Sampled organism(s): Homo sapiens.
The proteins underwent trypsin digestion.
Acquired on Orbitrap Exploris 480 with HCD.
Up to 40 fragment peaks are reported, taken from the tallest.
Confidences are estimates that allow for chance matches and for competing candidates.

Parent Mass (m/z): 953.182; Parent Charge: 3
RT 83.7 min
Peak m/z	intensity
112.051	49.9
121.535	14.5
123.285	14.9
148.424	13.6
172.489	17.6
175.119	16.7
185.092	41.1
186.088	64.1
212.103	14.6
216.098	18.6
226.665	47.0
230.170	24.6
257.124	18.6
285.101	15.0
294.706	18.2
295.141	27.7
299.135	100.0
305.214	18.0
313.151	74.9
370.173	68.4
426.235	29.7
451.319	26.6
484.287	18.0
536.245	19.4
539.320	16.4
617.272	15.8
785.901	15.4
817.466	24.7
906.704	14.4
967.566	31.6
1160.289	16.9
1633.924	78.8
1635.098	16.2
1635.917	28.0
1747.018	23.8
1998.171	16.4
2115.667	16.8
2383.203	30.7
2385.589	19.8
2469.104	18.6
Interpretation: (+42.01)-AANATTNPSQLLPLELVDK(+304.21)CIGSR
Chance of being right: 90%
Chemical formula: C117[13C]7H210N32[15N]2O40S | Calculated monoisotopic mass: 2856.5340 Da | Explained intensity: 51% | Backbone bonds with an ion: 7 of 23 | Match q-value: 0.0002 | Species: Homo sapiens | Precursor neutral mass: 2856.524 Da | Order not fixed by the main ion series: A1-A2, T5-L11, P13-D18, K19-S23
Peak labels:
175.119 y1
185.092 b2
257.124 internal ANA
295.141 internal TNP-18
299.135 b3
305.214 cleaved tag
313.151 internal TNP
370.173 b4
426.235 internal PSQL
484.287 y6(2+)
539.320 internal PSQLL
817.466 y12(2+)
967.566 y6
1633.924 y12
1747.018 y13